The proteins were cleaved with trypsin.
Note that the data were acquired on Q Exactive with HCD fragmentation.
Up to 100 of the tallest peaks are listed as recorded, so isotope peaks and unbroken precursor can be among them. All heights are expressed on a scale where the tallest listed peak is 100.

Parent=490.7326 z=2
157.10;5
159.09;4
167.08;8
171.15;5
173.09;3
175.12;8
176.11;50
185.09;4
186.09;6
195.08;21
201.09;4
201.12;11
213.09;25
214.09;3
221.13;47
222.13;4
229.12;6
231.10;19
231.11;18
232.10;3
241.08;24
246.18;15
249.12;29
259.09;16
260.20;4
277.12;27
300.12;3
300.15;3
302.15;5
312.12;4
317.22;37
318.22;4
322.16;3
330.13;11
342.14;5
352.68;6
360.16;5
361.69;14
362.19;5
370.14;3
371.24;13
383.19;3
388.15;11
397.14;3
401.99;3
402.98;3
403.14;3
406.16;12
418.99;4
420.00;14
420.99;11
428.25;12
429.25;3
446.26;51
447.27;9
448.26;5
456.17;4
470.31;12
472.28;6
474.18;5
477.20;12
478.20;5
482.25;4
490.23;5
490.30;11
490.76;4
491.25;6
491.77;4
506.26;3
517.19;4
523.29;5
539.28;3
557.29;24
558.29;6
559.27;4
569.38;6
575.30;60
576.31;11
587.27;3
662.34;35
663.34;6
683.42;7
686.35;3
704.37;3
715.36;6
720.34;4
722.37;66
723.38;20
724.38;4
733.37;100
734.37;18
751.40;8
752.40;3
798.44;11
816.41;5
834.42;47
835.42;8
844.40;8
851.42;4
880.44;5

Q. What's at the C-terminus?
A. Lysine, i.e. K.

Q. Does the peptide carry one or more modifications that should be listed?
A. No, nothing to report.

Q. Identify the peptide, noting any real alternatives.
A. EEFEEAVK (confidence 99%)

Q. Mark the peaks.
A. y6 (722.37); y5 (575.30); y4 (446.26); y3 (317.22); b2-18 (241.08); y5-18 (557.29); y6 M+1 (723.38); a2 (231.10); b2 (259.09); y2 (246.18); y6(2+) (361.69); int FEEA (477.20); y4-18 (428.25); b3 (406.16); b3-18 (388.15); int EEA (330.13); y4 M+1 (447.27); y5-18 M+1 (558.29); y6-18(2+) (352.68); y6(2+) M+1 (362.19); int FEEA M+1 (478.20); y7 (851.42); y3 M+1 (318.22); b4-18 (517.19); int EEA-18 (312.12); y6 M+2 (724.38); y6-18 (704.37); y4-18 M+1 (429.25); int EAV (300.15); a2 M+1 (232.10)

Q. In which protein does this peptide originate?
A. ATP synthase epsilon chain (atpC, O66903), residues 93 to 100.